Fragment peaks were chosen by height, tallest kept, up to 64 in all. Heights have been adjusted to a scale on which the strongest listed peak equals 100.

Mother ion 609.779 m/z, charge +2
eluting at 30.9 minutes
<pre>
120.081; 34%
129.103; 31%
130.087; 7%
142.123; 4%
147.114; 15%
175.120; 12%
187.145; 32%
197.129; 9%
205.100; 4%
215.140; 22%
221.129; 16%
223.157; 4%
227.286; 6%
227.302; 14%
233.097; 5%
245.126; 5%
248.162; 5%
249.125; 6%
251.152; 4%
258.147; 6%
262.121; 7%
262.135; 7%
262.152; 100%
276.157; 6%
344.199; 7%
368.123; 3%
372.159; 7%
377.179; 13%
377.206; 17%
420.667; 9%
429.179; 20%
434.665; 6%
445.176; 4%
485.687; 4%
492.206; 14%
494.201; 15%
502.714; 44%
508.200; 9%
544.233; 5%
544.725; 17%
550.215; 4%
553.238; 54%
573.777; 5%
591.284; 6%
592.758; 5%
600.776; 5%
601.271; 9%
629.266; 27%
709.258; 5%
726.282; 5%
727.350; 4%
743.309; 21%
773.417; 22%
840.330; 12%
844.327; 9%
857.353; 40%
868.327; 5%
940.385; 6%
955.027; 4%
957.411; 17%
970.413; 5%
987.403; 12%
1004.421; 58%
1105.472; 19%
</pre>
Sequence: ITFNNHDDSR
Confidence: very high, 99%
Also possible: none in contention
Mods: none; Theoretical neutral mass: 1217.5425 Da; Intensity explained: 75%; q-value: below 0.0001; Source protein: Eukaryotic translation initiation factor isoform 4E (EIF(ISO)4E, O04663); Protein positions: 183-192; Species: Arabidopsis thaliana; Order not fixed by the main ion series: none
Assigned peaks: y1 at 175.120 | y2 at 262.152 | y3 at 377.179 | y4 at 492.206 | y5 at 629.266 | y6 at 743.309 | y6++ at 372.159 | y7 at 857.353 | y7++ at 429.179 | y8 at 1004.421 | y8++ at 502.714 | y9 at 1105.472 | y9++ at 553.238 | b2 at 215.140 | b6 at 727.350 | b8 at 957.411 | y2-NH3 at 245.126 | y6-NH3 at 726.282 | y7-NH3 at 840.330 | y7-NH3++ at 420.667 | y8-NH3 at 987.403 | y8-NH3++ at 494.201 | y9-H2O++ at 544.233 | y9-NH3++ at 544.725 | b2-H2O at 197.129 | b3-H2O at 344.199 | b8-NH3 at 940.385 | a2 at 187.145 | p-H2O++ at 600.776 | p-NH3++ at 601.271 | int TF-CO at 221.129 | int TF at 249.125 | int FN at 262.121 | int HDD at 368.123 | imm(F) at 120.081

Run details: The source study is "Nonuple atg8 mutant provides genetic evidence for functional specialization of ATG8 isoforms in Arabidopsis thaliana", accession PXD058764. In terms of species, the sample is from Arabidopsis thaliana. Experimental condition: strain: Col-0; material: seedlings, 7-day-old; extract: streptavidin pull-down of biotinylated proteins, on-bead trypsin digest. Peptides were produced with trypsin as the protease. Data were collected with HCD fragmentation on Orbitrap Exploris 480.